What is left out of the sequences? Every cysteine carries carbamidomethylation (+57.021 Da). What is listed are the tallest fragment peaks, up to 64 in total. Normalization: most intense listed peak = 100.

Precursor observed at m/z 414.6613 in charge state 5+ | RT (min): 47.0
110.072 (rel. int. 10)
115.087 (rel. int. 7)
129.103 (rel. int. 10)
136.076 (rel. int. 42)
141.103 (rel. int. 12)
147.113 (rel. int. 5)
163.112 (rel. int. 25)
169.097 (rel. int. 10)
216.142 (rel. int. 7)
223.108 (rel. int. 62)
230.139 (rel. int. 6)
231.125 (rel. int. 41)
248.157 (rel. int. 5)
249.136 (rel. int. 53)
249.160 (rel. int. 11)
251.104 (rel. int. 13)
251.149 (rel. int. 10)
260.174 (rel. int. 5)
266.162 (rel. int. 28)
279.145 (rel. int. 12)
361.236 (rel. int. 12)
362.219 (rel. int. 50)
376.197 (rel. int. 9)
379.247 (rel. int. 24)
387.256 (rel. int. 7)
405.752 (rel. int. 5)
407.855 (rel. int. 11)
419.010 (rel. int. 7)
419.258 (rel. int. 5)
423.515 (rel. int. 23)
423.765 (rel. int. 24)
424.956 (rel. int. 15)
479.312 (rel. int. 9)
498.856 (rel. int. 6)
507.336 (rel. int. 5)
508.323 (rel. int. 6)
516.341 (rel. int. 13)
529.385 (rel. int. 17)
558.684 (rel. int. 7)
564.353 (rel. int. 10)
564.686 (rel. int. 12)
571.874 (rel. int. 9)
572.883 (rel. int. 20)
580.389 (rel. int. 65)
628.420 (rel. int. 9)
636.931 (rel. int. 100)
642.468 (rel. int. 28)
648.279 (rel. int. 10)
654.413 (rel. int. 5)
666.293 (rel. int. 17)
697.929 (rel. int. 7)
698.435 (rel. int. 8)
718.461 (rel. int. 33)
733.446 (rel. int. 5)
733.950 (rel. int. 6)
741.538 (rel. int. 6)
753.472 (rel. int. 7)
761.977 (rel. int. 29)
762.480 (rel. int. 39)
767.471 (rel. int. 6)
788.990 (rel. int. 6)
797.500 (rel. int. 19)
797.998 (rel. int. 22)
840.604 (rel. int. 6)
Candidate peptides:
1. KHLPASYLYRVVLLRLK	0.99
Chemical formula: C99H165N27O21
Theoretical neutral mass: 2068.2673 Da
Explained intensity: 72%
From protein: Raftlin-2 (RFTN2, Q52LD8)
Organism: Homo sapiens
Measured neutral mass: 2068.270 Da
Peaks accounted for: H immonium = 110.072; y1-H2O = 129.103; Y immonium = 136.076; internal PA-CO = 141.103; y1 = 147.113; internal PA = 169.097; internal SY-CO = 223.108; b4-NH3(2+) = 230.139; b2-NH3 = 249.136; internal SY = 251.104; internal HL = 251.149; b2 = 266.162; b3-H2O = 361.236; b3-NH3 = 362.219; b3 = 379.247; y10(3+) = 424.956; y11(3+) = 479.312; y8(2+) = 498.856; y12(3+) = 508.323; y4 = 529.385; y14(3+) = 564.353; y14(3+) 13C = 564.686; y9-NH3(2+) = 571.874; y9(2+) = 580.389; y10-NH3(2+) = 628.420; y10(2+) = 636.931; y5 = 642.468; y11(2+) = 718.461; y6 = 741.538; y12-NH3(2+) = 753.472; y12(2+) = 761.977; y12(2+) 13C = 762.480; y13-NH3(2+) = 788.990; y13(2+) = 797.500; y13(2+) 13C = 797.998; y7 = 840.604

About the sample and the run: Species sampled: Homo sapiens. The peptides come from proteins digested with trypsin. The peptide ions were fragmented by HCD.